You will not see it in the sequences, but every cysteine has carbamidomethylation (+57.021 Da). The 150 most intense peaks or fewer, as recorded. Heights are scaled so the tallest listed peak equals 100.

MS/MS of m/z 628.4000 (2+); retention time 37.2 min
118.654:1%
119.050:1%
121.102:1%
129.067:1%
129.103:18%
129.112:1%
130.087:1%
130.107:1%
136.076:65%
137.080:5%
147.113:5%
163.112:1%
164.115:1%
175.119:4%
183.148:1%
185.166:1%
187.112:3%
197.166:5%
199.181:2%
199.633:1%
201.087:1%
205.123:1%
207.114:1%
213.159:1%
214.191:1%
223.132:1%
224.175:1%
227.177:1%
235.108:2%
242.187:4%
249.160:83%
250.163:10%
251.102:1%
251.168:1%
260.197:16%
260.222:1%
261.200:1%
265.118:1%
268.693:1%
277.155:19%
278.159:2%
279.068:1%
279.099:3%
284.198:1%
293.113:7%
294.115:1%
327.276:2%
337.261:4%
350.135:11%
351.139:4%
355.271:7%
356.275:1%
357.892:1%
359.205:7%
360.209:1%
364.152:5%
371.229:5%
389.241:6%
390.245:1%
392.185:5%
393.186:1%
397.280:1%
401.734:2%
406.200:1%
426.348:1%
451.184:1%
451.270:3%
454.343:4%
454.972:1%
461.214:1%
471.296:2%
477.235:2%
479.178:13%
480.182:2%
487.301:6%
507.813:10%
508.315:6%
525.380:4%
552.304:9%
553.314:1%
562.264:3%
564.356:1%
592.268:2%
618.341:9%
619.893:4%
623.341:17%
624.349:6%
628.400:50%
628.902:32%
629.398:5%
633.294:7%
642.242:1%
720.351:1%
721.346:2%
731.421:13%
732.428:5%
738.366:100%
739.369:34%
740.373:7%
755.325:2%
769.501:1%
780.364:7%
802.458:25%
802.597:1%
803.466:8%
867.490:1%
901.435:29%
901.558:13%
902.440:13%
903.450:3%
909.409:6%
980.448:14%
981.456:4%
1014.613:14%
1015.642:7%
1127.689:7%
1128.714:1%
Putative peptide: KLIVALMKPSR, firm, 99%
Mods: none
Calculated monoisotopic mass: 1254.7846 Da
Share of listed intensity explained: 28%
Taxon: Homo sapiens
Measured neutral mass: 1254.785 Da
Order taken from the database: P9-S10
Marked peaks:
  175.119 y1
  214.191 a2
  224.175 b2-H2O
  242.187 b2
  284.198 internal-IVA
  327.276 a3
  337.261 b3-H2O
  355.271 b3
  356.275 b3 M+1
  359.205 y3
  360.209 y3 M+1
  397.280 internal-LIVA
  401.734 y7++
  426.348 a4
  451.270 y8++
  454.343 b4
  487.301 y4
  507.813 y9++
  508.315 y9++ M+1
  525.380 b5
  564.356 y10++
  618.341 y5
  619.893 precursor-NH3++
  628.400 precursor++
  628.902 precursor++ M+1
  629.398 precursor++ M+2
  731.421 y6
  732.428 y6 M+1
  769.501 b7
  802.458 y7
  803.466 y7 M+1
  1014.613 y9
  1127.689 y10

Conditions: Sample organism: Homo sapiens. Fragmentation | HCD.